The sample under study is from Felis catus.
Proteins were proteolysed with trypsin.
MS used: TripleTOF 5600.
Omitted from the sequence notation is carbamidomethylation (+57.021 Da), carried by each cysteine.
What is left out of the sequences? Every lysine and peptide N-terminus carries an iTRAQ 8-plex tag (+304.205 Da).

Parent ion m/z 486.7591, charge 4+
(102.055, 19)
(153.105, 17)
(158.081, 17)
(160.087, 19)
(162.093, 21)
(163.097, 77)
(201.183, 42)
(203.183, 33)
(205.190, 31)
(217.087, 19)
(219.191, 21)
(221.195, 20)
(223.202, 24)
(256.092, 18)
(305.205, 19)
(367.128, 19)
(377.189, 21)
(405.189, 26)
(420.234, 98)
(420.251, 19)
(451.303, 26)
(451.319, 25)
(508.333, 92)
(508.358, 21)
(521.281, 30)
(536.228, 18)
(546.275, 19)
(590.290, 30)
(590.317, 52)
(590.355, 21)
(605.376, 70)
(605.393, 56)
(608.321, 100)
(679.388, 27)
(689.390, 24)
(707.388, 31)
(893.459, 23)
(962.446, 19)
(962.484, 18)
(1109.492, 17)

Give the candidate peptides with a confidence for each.
DTSVEGSEMVPGK
ID confidence: confident
Other possibilities: -

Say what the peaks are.
451.319  y_1+
508.333  y_2+
605.393  y_3+
420.234  b_1+
521.281  b_2+
608.321  b_3+
707.388  b_4+
893.459  b_6+
590.317  b_3-H2O+
689.390  b_4-H2O+
962.484  b_7-H2O+
102.055  imm(E)